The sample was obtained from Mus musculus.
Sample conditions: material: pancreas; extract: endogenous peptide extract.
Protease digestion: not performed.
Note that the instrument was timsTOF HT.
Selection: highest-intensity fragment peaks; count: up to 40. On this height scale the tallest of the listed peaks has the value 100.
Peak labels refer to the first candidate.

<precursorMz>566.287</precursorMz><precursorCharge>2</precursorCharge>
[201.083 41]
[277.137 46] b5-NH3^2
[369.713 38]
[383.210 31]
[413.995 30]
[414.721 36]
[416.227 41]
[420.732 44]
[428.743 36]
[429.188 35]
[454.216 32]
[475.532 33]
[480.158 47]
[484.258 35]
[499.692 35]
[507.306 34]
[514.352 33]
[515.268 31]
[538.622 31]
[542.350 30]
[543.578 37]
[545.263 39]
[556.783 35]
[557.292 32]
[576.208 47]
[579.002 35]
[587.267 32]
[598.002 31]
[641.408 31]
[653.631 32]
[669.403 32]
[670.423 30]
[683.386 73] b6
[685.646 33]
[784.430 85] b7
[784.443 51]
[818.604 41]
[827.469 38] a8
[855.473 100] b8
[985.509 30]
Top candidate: ADQRVLTAEE
Confidence in the match: strong
Other contenders: nothing close
Formula: C46H78N14O19; Intensity explained: 22%; Bond coverage: 3 of 9; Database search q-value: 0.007; Protein match: Secretogranin-1 (Chgb, P16014); Position in protein: 643-652; Order not shown by the fragments: A1-L6